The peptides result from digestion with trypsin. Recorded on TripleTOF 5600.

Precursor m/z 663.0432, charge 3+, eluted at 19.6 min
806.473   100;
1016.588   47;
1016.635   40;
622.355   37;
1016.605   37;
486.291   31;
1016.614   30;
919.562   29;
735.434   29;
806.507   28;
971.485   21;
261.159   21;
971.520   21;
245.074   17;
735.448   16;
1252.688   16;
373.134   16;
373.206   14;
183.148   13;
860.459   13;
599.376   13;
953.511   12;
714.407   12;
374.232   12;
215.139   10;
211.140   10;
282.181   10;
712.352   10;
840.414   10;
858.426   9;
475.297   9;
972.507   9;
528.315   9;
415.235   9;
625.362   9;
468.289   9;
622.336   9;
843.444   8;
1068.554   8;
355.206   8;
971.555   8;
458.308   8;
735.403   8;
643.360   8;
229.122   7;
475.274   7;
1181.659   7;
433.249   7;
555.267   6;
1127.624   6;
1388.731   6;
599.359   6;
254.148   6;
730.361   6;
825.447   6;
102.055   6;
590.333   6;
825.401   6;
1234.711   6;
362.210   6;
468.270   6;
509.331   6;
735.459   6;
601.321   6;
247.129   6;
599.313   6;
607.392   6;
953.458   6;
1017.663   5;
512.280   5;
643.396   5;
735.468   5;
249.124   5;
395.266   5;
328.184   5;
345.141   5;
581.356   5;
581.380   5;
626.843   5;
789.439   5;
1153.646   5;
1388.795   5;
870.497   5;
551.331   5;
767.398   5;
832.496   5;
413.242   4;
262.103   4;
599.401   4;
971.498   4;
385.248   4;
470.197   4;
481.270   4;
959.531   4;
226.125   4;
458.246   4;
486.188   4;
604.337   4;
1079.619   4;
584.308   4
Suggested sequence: ITGTLIDEQPIAIFTINK [almost certain]
Molecular formula: C91H151N21O28
Mass error: +2.0 ppm
Matched intensity: 44%
Bonds covered: 13 of 17
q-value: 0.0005
Observed mass: 1986.108 Da
Peak assignments:
imm. E: 102.06
b2: 215.14
b3-18: 254.15
y2: 261.16
int. PIA: 282.18
int. IFT: 362.21
int. DEQ: 373.13
b4: 373.21
int. PIAI: 395.27
b5-18: 468.29
y4: 475.30
b5: 486.29
b6-18: 581.36
b6: 599.38
y5-18: 604.34
y5: 622.36
b7: 714.41
y6: 735.43
y7-17: 789.44
y7: 806.47
b8-18: 825.45
b8: 843.44
y8: 919.56
b9-18: 953.51
b9: 971.50
y9: 1016.61
b10: 1068.55
y10-17: 1127.62
a11: 1153.65
b11: 1181.66
b12: 1252.69
y12: 1388.73